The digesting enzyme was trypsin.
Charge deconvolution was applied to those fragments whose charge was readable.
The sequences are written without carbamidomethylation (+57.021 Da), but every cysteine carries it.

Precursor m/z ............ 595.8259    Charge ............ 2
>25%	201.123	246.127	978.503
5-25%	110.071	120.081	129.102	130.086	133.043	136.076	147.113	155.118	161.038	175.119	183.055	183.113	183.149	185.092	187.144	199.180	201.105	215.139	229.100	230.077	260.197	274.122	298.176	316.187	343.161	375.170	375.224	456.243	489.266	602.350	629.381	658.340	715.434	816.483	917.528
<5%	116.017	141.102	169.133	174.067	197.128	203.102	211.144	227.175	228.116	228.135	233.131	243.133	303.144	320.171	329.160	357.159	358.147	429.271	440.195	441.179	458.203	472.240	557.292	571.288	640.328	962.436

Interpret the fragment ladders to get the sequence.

Neutral mass 1189.637 Da (precursor m/z 595.8259, 2+).

y ladder, starting at 19.018 for water plus a proton, read from the C-terminus:
y1 147.113: +128.095 = K
y2 260.197: +113.084 = L/I
y3 375.224: +115.027 = D
y4 489.266: +114.042 = N
y5 602.350: +113.084 = L/I
y6 715.434: +113.084 = L/I
y7 816.483: +101.049 = T
y8 917.528: +101.045 = T
What remains between the final y ion and the whole peptide (MH+)? 273.12 = a gap that fits C(+57.02) + L/I, or S + W (order open)

Series: b; read from: N-terminus; start: a proton (1.007):
b2 274.122: +273.115 = a gap that fits C(+57.02) + L/I, or S + W (order open)
b3 375.170: +101.048 = T

Combined: <273.115>TTLLNDLK. These steps give only the mass of each gap. L is written for L/I.

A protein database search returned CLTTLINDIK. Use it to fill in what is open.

273.115: C[Carbamidomethyl]L, 273.115 by calculation
Total: 1189.638 Da calculated, 1189.637 Da from the precursor.

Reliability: high, 99%
Peak annotations:
* 147.113 = y1 +K
* 260.197 = y2 +I
* 375.224 = y3 +D
* 489.266 = y4 +N
* 602.350 = y5 +I
* 715.434 = y6 +L
* 816.483 = y7 +T
* 917.528 = y8 +T
* 274.122 = b2 +CL
* 375.170 = b3 +T
* 129.102 = y1-H2O
* 130.086 = y1-NH3
* 472.240 = y4-NH3
* 357.159 = b3-H2O
* 458.203 = b4-H2O
* 571.288 = b5-H2O
* 133.043 = a1
* 246.127 = a2
* 185.092 = TT-H2O internal
* 187.144 = LT-CO internal
* 197.128 = LT-H2O internal
* 199.180 = LI-CO internal
* 203.102 = TT internal
* 215.139 = LT internal
* 227.175 = LI internal
* 228.135 = IN internal
* 230.077 = ND internal
* 298.176 = LTT-H2O internal
* 316.187 = LTT internal
* 343.161 = IND internal
* 429.271 = LTTL internal
* 456.243 = LIND internal